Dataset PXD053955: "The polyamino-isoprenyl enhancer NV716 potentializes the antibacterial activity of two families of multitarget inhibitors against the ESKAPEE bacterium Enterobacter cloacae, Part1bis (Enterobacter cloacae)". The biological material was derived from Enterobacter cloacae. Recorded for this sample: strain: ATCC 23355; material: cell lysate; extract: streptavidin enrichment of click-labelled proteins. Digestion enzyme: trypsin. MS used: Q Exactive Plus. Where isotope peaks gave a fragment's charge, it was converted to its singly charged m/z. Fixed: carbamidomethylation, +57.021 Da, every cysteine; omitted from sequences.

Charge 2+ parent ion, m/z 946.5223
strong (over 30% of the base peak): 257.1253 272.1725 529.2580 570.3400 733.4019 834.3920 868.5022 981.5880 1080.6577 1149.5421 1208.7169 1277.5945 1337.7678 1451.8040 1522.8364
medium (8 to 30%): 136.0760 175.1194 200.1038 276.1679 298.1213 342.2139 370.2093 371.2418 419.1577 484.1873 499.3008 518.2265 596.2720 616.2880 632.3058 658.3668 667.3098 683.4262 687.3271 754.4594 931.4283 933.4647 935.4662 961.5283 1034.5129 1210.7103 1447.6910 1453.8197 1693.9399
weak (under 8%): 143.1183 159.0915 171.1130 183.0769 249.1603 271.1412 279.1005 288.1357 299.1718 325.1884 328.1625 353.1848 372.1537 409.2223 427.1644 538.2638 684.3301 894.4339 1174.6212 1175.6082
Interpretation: AQGIANEQVLNALAQVPR
Confidence: high, 99%
Modifications: none
Elemental formula: C81H138N26O26
Theoretical neutral mass: 1891.0276 Da
Precursor error: +1.3 ppm
Cleavages seen: 16 of 17
Residues the ladder does not order: A1-Q2
Identified fragments:
143.1183,int GI-CO
171.1130,int GI
175.1194,y1+
183.0769,b2-NH3+
200.1038,b2+
257.1253,b3+
272.1725,y2+
299.1718,int QGI
325.1884,int QVP
342.2139,a4+
353.1848,b4-NH3+
370.2093,b4+
371.2418,y3+
372.1537,int NEQ
499.3008,y4+
538.2638,b6-NH3+
570.3400,y5+
667.3098,b7-NH3+
683.4262,y6+
684.3301,b7+
754.4594,y7+
868.5022,y8+
894.4339,b9-NH3+
981.5880,y9+
1080.6577,y10+
1208.7169,y11+
1337.7678,y12+
1451.8040,y13+
1522.8364,y14+